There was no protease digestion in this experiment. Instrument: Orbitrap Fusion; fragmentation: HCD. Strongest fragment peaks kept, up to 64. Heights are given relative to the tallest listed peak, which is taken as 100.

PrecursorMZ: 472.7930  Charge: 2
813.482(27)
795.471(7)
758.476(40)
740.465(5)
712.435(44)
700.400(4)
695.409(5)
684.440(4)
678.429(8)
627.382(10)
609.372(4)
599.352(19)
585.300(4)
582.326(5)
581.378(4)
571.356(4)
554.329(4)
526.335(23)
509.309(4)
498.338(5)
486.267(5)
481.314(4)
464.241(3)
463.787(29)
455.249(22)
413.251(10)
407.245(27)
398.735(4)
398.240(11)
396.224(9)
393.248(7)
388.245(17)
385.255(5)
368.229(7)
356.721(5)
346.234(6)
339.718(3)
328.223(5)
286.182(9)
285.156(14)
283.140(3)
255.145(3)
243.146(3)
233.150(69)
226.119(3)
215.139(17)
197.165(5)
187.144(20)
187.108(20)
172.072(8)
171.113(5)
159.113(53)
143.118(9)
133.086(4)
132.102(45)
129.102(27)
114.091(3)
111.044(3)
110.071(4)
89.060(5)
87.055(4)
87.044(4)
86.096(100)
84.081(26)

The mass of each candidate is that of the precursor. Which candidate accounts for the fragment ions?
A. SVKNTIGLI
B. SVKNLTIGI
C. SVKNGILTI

The answer is C. In terms of matched b and y ions, the counts are 6 for A, 5 for B and 11 for C.

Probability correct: 0.98
Identified fragments: 84.081 (imm. K-NH3); 86.096 (imm. L/I); 87.055 (imm. N); 114.091 (y1-H2O); 132.102 (y1); 143.118 (internal GI-CO); 159.113 (a2); 171.113 (internal GI); 172.072 (internal NG); 187.108 (b2); 215.139 (y2-H2O); 233.150 (y2); 243.146 (internal KN); 285.156 (internal NGI); 328.223 (y3-H2O); 346.234 (y3); 356.721 (b7²⁺); 398.240 (b8-H2O²⁺); 398.735 (b8-NH3²⁺); 407.245 (b8²⁺); 413.251 (internal KNGI); 463.787 (prec-H2O²⁺); 486.267 (b5); 571.356 (a6); 582.326 (b6-NH3); 599.352 (b6); 684.440 (a7); 695.409 (b7-NH3); 712.435 (b7); 740.465 (y7-H2O); 758.476 (y7); 795.471 (b8-H2O); 813.482 (b8)